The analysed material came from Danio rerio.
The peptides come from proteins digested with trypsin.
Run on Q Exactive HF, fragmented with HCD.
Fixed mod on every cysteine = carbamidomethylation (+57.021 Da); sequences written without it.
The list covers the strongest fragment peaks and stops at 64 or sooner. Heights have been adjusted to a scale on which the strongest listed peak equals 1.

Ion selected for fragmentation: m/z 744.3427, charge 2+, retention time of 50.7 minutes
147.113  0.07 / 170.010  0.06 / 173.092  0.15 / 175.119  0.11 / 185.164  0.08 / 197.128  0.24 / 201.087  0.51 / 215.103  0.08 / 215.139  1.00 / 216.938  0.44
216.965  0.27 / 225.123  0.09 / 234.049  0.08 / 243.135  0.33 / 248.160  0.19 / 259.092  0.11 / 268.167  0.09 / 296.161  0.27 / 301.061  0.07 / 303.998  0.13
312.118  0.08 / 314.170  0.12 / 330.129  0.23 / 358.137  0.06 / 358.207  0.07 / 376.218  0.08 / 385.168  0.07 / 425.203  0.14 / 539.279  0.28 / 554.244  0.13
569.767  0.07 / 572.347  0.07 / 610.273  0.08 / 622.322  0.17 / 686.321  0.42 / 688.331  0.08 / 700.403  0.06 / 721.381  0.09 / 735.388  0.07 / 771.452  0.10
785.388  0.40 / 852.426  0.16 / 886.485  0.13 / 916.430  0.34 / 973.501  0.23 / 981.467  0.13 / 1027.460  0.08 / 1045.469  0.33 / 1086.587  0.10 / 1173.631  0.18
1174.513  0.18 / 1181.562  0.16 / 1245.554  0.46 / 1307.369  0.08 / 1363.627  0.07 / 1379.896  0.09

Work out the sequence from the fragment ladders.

The 2+ precursor at m/z 744.3427 corresponds to a neutral mass of 1486.671 Da.

y-ion series, C-terminus onward, starting at 19.018 (water plus a proton):
y1 147.113: +128.095 = K
y2 248.160: +101.047 = T
y3 376.218: +128.058 = Q
y4 539.279: +163.061 = Y
y5 686.321: +147.042 = M(+15.99)
y6 785.388: +99.067 = V
y7 916.430: +131.042 = M
y8 1045.469: +129.039 = E
y9 1174.513: +129.044 = E
y10 1245.554: +71.041 = A
Beyond the last y ion, up to the whole peptide (MH+): 242.12 = a gap that may be E + L/I, or K + N (this step gives no order)

Start at 1.007 (a proton) and follow the b series from the N-terminus:
b2 243.135: +242.128 = a gap that may be E + L/I, or K + N (this step gives no order)
b3 314.170: +71.035 = A

What the steps support is [242.128 Da]AEEMVM(+15.99)YQTK; they leave the rest open.

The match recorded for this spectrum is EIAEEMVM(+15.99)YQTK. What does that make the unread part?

Gap 242.128 -> EI (242.127)
Whole peptide: calculated 1486.668 Da, measured 1486.671.

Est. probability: 99%
Interpreted peaks: 147.113 -> y1 +K | 248.160 -> y2 +T | 376.218 -> y3 +Q | 539.279 -> y4 +Y | 686.321 -> y5 +M(+15.99) | 785.388 -> y6 +V | 916.430 -> y7 +M | 1045.469 -> y8 +E | 1174.513 -> y9 +E | 1245.554 -> y10 +A | 243.135 -> b2 +EI | 314.170 -> b3 +A | 358.207 -> y3-H2O | 622.322 -> y5-CH4SO | 852.426 -> y7-CH4SO | 981.467 -> y8-CH4SO | 1027.460 -> y8-H2O | 225.123 -> b2-H2O | 296.161 -> b3-H2O | 425.203 -> b4-H2O | 554.244 -> b5-H2O | 215.139 -> a2 | 173.092 -> int. AE-CO | 201.087 -> int. AE | 259.092 -> int. EE | 312.118 -> int. AEE-H2O | 330.129 -> int. AEE